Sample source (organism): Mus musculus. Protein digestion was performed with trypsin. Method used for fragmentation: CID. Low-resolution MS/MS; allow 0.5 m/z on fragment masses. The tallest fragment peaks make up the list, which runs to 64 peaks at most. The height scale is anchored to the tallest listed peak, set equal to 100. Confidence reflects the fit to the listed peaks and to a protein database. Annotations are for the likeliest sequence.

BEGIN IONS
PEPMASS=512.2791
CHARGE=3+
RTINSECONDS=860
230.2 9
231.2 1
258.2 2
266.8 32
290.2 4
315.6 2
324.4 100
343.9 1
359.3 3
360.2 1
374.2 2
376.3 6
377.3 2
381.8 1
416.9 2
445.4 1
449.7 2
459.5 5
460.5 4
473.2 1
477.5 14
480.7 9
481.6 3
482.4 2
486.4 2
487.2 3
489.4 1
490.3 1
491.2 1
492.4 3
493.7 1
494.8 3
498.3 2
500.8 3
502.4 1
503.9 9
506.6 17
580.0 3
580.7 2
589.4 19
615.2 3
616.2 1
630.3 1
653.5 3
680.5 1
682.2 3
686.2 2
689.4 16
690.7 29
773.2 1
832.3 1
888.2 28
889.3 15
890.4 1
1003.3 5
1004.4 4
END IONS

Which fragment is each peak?
m/z 324.4: y3(2+)
m/z 266.8: y2(2+)
m/z 888.2: b6
m/z 506.6: precursor-H2O(3+)
m/z 889.3: b6 13C
m/z 376.3: y1
m/z 1003.3: b7
m/z 615.2: b3
m/z 487.2: b2
m/z 686.2: b4
m/z 377.3: y1 13C
m/z 616.2: b3 13C

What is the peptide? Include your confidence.
[TMT6plex]-EQQASDDRK[TMT6plex] [very strong]

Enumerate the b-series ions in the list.
b2, b3, b4, b6 and b7.

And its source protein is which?
E3 ubiquitin-protein ligase PDZRN3 (Pdzrn3, Q69ZS0), residues 1002 to 1010.

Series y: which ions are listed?
y1, y2 and y3.

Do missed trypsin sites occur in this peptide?
1, on the C-terminal side of R8.